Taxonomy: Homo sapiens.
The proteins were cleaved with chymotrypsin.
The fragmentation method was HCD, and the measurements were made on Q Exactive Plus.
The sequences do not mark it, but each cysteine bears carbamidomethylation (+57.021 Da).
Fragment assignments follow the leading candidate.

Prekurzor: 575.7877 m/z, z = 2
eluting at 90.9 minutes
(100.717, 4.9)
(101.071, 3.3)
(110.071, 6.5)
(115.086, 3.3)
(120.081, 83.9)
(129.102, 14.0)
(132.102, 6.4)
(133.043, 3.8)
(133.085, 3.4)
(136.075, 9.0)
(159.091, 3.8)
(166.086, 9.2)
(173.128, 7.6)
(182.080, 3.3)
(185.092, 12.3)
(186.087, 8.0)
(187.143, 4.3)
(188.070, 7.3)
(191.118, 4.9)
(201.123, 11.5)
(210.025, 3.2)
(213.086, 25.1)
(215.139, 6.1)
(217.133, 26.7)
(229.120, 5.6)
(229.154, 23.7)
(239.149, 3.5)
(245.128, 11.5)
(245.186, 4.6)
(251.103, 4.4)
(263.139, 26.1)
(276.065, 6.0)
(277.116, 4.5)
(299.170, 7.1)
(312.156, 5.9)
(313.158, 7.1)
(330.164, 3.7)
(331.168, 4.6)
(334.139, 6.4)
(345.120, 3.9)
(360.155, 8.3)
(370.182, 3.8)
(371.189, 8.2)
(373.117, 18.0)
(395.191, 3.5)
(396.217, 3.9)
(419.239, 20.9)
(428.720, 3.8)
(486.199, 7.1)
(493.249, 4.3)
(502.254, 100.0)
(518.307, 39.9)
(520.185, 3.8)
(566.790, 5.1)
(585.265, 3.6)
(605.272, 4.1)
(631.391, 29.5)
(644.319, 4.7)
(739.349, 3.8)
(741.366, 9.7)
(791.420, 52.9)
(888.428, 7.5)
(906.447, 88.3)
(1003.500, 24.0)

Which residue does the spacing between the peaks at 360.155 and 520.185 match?
A difference of 160.030 is observed; it matches cysteine (C) with carbamidomethylation, residue mass 160.031.

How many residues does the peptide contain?
9 residues in total.

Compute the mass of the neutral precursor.
1149.561 Da, obtained as 2 × (m/z − 1.00728).

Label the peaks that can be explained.
| m/z | ion |
|---|---|
| 166.09 | y1 +F |
| 263.14 | y2 +P |
| 419.24 | y3 +R |
| 518.31 | y4 +V |
| 631.39 | y5 +I |
| 791.42 | y6 +C |
| 396.22 | y6++ |
| 906.45 | y7 +D |
| 1003.50 | y8 +P |
| 502.25 | y8++ |
| 245.13 | b2 +FP |
| 360.16 | b3 +D |
| 520.19 | b4 +C |
| 493.25 | b8++ |
| 217.13 | a2 |
| 185.09 | int. PD-CO |
| 213.09 | int. PD |
| 276.07 | int. DC |
| 373.12 | int. PDC |
| 486.20 | int. PDCI |
| 585.27 | int. PDCIV |
| 741.37 | int. PDCIVR |
| 120.08 | imm F |
| 133.04 | imm C(cam) |

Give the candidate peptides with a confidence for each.
FPDCIVRPF
Match probability: 0.99

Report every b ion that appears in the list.
b2, b3, b4 and b8.